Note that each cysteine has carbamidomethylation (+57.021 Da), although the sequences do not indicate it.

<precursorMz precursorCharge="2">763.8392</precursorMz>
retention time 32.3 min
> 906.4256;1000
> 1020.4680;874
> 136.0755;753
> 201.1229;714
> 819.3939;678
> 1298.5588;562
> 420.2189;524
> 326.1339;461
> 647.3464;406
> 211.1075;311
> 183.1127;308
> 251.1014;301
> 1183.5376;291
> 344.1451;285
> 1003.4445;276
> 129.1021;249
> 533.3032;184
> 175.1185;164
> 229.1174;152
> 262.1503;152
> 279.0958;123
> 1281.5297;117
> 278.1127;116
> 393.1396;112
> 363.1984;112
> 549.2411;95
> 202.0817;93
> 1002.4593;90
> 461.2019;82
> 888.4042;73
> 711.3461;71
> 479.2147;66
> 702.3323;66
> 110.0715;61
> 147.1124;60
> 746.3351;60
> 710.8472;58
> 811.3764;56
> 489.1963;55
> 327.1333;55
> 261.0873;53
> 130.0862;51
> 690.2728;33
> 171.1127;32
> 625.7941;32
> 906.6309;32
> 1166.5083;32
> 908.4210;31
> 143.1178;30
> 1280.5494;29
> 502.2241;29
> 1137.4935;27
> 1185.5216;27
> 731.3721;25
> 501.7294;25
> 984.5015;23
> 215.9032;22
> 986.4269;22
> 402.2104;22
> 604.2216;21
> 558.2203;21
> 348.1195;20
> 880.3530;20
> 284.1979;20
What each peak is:
175.1185: y1 +R
262.1503: y2 +S
363.1984: y3 +T
420.2189: y4 +G
533.3032: y5 +L
647.3464: y6 +N
819.3939: y8 +GD
906.4256: y9 +S
1020.4680: y10 +N
1183.5376: y11 +Y
1298.5588: y12 +D
229.1174: b2 +EV
344.1451: b3 +D
402.2104: y4-H2O
1002.4593: y10-H2O
1003.4445: y10-NH3
501.7294: y10-H2O++
502.2241: y10-NH3++
1166.5083: y11-NH3
1280.5494: y12-H2O
1281.5297: y12-NH3
211.1075: b2-H2O
326.1339: b3-H2O
489.1963: b4-H2O
604.2216: b5-NH3
690.2728: b6-H2O
201.1229: a2
143.1178: int(LG-CO)
171.1127: int(LG)
202.0817: int(NS)
251.1014: int(DY-CO)
278.1127: int(YN)
279.0958: int(DY)
393.1396: int(DYN)
136.0755: immonium Y
Top hit: EVDYNSGDNLGTSR (0.99)
Mods: none; Monoisotopic mass: 1525.6645 Da; Bond coverage: 11 of 13; Protein: Glucose-methanol-choline oxidoreductase N-terminal domain-containing protein (A0A7M7QMT9); Order not fixed by the main ion series: E1-V2, G7-D8

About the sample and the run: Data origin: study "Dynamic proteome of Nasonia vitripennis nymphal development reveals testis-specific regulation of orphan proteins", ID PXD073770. The sample was sourced from Nasonia vitripennis. Proteins were digested with trypsin. Instrument of acquisition: Q Exactive HF.